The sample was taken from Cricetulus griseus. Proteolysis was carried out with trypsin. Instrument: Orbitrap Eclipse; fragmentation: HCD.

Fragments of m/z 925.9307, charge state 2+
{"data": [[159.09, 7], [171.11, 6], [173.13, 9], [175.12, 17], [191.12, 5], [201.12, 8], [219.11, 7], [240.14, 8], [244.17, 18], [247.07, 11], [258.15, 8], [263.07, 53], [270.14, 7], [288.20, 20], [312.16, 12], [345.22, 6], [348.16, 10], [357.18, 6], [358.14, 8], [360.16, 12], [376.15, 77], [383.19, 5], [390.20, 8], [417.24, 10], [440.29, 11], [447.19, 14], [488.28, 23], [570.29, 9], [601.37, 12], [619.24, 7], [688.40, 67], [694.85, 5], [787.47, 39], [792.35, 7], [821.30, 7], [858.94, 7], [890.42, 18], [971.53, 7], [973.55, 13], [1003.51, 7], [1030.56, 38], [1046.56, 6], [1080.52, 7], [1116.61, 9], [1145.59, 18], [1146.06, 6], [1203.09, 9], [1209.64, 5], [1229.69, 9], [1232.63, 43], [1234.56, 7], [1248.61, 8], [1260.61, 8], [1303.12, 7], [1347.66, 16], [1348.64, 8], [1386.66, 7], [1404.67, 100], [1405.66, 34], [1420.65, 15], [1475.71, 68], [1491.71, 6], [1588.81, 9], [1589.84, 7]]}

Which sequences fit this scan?
M(+15.99)DLAGDSDGWVSLAELR
Conf.: 99%
Next best: -

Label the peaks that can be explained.
1404.67 → y13
376.15 → b3
1475.71 → y14
688.40 → y6
263.07 → b2
1232.63 → y11
787.47 → y7
1030.56 → y9
488.28 → y4
288.20 → y2
1145.59 → y10
175.12 → y1
1347.66 → y12
447.19 → b4
973.55 → y8
312.16 → b3-CH4SO
601.37 → y5
348.16 → a3
417.24 → y3
173.13 → SL-CO internal
358.14 → b3-H2O
201.12 → SL internal
619.24 → b6
1386.66 → y13-H2O
821.30 → b8
159.09 → immonium W
357.18 → DLAG internal
383.19 → b4-CH4SO
Another precursor seems to contribute: GISLNMEQWSQLKEQISDIDDAVR (3+, m/z 925.79): b2 171.11, b3 258.15, y3 345.22, y8 890.42, y9 1003.51, y11 1260.61